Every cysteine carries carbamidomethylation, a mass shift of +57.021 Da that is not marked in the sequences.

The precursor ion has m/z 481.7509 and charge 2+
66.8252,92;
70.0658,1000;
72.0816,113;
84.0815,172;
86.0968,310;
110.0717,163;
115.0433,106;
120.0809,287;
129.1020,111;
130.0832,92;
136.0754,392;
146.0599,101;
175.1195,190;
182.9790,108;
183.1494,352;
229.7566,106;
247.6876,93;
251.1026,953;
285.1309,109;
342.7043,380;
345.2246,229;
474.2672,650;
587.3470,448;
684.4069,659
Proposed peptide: DYPLEAVR (confidence 0.99)
Modifications: none
Molecular formula: C43H67N11O14
Theoretical neutral mass: 961.4869 Da
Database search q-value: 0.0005
Neutral mass: 961.487 Da
Residues whose order the peaks leave open: D1-Y2, A6-V7
Peak annotations:
y1 175.1195
y3 345.2246
y4 474.2672
y5 587.3470
y6 684.4069
y6++ 342.7043
a2 251.1026
imm P 70.0658
imm V 72.0816
imm L/I 86.0968
imm Y 136.0754

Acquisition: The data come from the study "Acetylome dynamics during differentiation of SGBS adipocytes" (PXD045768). Material from Homo sapiens was analysed. Sample details: strain: SGBS; material: differentiating adipocytes (cells); treatment: adipogenic differentiation; extract: acetyl-lysine immunoaffinity enriched peptides. Proteolysis: trypsin. MS used: Q Exactive HF.